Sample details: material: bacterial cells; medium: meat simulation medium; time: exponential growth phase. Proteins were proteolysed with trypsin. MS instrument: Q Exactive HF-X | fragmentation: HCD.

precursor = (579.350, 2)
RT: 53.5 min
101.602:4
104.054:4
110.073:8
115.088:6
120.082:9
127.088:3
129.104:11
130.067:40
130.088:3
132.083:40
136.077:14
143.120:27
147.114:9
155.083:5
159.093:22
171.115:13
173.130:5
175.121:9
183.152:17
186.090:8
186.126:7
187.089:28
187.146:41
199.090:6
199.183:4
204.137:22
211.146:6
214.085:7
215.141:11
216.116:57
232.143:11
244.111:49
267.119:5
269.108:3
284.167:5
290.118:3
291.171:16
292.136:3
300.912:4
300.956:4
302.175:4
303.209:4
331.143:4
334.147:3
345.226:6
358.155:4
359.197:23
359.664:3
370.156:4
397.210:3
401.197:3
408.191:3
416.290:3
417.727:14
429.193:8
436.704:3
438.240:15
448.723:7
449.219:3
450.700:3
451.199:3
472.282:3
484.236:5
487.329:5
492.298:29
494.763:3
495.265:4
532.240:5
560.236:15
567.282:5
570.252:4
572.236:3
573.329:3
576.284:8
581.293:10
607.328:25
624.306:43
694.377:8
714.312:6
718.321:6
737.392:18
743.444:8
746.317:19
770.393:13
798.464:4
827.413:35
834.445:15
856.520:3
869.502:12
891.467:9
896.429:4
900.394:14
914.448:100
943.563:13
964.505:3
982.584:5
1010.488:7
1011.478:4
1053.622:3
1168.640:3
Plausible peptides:
1) TLSLGLTIPDK - probable, 90%
Chemical formula: C52H92N12O17; Theoretical neutral mass: 1156.6703 Da; Precursor neutral mass: 1156.685 Da; Residues the ladder does not order: T1-L2, T7-I8, P9-D10
Peak labels: 129.104 -> y1-H2O, 130.088 -> y1-NH3, 147.114 -> y1, 187.146 -> a2, 215.141 -> b2, 284.167 -> b3-H2O, 302.175 -> b3, 359.197 -> y3, 472.282 -> b5, 573.329 -> y5, 743.444 -> y7, 856.520 -> y8, 943.563 -> y9
Looks chimeric with: GWSGYDFLGR, charge 2, m/z 579.28; its peaks: 175.121 -> y1, 232.143 -> y2, 244.111 -> b2, 331.143 -> b3, 345.226 -> y3, 492.298 -> y4, 607.328 -> y5, 770.393 -> y6, 827.413 -> y7, 914.448 -> y8